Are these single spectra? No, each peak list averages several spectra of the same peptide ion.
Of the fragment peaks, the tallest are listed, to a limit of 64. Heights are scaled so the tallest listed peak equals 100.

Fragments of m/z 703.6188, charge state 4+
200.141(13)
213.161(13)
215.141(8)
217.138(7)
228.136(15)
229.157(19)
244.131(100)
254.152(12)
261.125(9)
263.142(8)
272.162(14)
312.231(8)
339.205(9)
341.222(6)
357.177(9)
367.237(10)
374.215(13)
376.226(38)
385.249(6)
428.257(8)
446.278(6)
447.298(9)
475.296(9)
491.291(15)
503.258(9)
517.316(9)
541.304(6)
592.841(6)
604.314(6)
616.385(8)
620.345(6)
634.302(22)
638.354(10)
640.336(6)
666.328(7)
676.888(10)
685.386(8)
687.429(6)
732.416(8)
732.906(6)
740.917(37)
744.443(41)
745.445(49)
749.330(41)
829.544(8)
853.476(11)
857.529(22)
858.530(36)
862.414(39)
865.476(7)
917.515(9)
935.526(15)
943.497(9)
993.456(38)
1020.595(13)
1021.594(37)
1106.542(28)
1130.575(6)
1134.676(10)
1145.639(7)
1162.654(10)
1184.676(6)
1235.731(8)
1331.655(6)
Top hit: VKAEPDFGVKIPAQPQLMLDMEQAR
Confidence: firm, 99%
Intensity explained: 32%
Backbone bonds with an ion: 13 of 24
Protein's organism: Escherichia coli
Stretches of unproven order: V1-E4, P5-D6, F7-V9, K10-I11, P12-A13, P15-Q16, Q23-R25
Marked peaks: 254.152 (b5-H2O++), 339.205 (int(PQL)), 374.215 (y3), 428.257 (b4), 503.258 (y4), 592.841 (b11++), 634.302 (y5), 640.336 (b6), 666.328 (y11++), 676.888 (b13++), 740.917 (b14++), 749.330 (y6), 853.476 (b16++), 862.414 (y7), 943.497 (b9), 993.456 (y8), 1106.542 (y9), 1184.676 (b11), 1331.655 (y11)

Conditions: The biological material was derived from Escherichia coli. Precursor fragmentation: HCD.